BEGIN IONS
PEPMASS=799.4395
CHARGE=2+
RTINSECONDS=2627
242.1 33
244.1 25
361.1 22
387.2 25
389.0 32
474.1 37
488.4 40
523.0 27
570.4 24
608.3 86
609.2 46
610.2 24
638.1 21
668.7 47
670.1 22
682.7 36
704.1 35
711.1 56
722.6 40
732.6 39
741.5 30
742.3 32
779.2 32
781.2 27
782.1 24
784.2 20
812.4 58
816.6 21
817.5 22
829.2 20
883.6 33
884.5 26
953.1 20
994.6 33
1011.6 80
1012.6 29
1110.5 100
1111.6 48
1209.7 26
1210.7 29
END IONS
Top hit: AGIFVVQAAGNTGPAPK
P(correct): 99%
Modifications: none; Chemical formula: C72H116N20O21; Calculated mass: 1596.8624 Da; Precursor mass error: +1.3 ppm; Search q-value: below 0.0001; Residues the ladder does not order: A1-I3, G10-N11, T12-A15, P16-K17
Explained peaks: {"y2 +PK": 244.1, "y6": 570.4, "y8 +GN": 741.5, "y9 +A": 812.4, "y10 +A": 883.6, "y11 +Q": 1011.6, "y12 +V": 1110.5, "y13 +V": 1209.7, "b3 +AGI": 242.1, "b5 +FV": 488.4, "y14-H2O++": 670.1, "a4": 361.1, "y11 iso1": 1012.6, "y12 iso1": 1111.6}

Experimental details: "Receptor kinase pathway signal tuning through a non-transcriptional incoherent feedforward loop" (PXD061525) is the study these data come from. The specimen is from Arabidopsis thaliana. Experimental condition: treatment: CLE45 peptide; material: roots; dose: 20 nM; time: 3 h treatment; extract: anti-GFP immunoprecipitate, gel lane 15-250 kDa. The proteins underwent trypsin digestion. MS used: Orbitrap Fusion. Expect fragment mass errors of up to 0.5 m/z.